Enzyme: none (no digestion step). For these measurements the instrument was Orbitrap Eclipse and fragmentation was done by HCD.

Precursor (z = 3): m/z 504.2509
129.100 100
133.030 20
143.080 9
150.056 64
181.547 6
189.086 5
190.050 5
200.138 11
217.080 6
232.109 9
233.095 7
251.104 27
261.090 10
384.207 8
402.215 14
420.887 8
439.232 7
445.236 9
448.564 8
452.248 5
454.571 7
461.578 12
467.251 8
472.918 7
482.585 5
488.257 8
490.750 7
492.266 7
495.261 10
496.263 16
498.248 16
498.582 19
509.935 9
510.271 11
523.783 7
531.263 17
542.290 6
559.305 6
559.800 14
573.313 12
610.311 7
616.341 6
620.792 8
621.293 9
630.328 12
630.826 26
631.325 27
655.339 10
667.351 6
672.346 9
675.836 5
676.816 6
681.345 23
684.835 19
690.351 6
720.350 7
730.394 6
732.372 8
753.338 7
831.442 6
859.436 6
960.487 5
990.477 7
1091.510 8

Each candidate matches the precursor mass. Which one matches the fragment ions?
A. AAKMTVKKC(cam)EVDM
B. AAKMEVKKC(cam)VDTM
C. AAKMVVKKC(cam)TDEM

Option B: AAKMEVKKC(cam)VDTM.

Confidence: 0.99
Marked peaks: 150.056: y_1, 631.325: b_11++ M+1, 251.104: y_2, 630.826: b_11++, 681.345: b_12++, 498.582: parent-NH3+++, 684.835: y_11++, 531.263: b_5, 498.248: parent-H2O+++, 402.215: b_4, 573.313: b_10++, 630.328: b_6, 200.138: internal-AK, 261.090: internal-ME, 672.346: b_12-H2O++, 143.080: b_2, 621.293: y_10++ M+1, 1091.510: y_9-H2O, 620.792: y_10++, 384.207: b_4-H2O, 488.257: internal-KMEV, 490.750: y_8++, 233.095: y_2-H2O, 523.783: b_9++, 720.350: y_12++, 753.338: y_6, 217.080: internal-DT, 189.086: internal-DT-CO, 675.836: y_11-H2O++